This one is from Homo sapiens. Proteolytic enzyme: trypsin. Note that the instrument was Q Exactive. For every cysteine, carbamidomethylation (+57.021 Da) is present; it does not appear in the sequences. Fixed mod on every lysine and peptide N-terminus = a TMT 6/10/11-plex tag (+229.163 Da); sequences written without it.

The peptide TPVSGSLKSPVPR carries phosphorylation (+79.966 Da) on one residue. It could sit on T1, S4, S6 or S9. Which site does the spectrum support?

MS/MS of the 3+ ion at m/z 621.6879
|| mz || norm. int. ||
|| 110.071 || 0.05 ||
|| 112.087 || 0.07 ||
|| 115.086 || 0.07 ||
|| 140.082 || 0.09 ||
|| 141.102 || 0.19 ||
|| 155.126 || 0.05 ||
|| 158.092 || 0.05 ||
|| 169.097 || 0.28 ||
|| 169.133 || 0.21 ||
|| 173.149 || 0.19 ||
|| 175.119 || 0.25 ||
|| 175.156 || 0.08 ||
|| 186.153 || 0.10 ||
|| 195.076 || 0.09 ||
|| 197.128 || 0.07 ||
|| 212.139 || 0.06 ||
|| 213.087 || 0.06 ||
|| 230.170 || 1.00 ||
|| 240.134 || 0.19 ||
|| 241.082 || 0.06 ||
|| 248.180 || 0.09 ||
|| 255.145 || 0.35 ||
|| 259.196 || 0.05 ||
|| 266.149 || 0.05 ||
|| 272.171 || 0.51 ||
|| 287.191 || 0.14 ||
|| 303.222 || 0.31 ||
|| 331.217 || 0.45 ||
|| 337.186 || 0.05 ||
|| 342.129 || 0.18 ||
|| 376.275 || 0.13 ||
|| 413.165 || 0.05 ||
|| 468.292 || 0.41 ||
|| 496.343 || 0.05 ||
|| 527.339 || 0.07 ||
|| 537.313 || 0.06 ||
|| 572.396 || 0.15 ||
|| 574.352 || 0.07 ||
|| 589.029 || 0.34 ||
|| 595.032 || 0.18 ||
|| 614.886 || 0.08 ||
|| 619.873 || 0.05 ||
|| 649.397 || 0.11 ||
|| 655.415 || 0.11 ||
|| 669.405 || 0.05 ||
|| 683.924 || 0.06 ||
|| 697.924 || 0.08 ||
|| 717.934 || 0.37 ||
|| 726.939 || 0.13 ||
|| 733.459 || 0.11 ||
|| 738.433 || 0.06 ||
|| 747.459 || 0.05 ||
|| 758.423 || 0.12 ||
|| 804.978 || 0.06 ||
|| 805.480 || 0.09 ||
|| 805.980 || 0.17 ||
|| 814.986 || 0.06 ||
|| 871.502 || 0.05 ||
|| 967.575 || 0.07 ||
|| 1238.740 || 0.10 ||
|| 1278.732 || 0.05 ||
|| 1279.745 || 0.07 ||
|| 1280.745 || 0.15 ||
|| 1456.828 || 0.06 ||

Localization to S9 is in line with b8++ at 614.886 and b7 at 871.502; localization to S6 is not. Putting the modification on S9 matches b8++ at 614.886 and b7 at 871.502; putting it on S4 does not. Placement on S9 fits b1 at 331.217, b8++ at 614.886 and b6 at 758.423; placement on T1 does not. The modification is on S9: TPVSGSLKS[+79.9663]PVPR.

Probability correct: 99%
What each peak is:
Imm-R-NH3 112.087
y1-NH3 158.092
internal PV-CO 169.133
y1 175.119
internal PV 197.128
whole tag 230.170
y2-NH3 255.145
y2 272.171
a1 303.222
b1 331.217
y4 468.292
b3 527.339
y5-H3PO4 537.313
precursor-H3PO4+++ 589.029
b8++ 614.886
y10-H3PO4++ 619.873
b9-H3PO4++ 649.397
y11-H3PO4++ 669.405
b10-H3PO4++ 697.924
y12-H3PO4++ 717.934
b11-H3PO4++ 747.459
b6 758.423
b7 871.502
y10-H3PO4 1238.740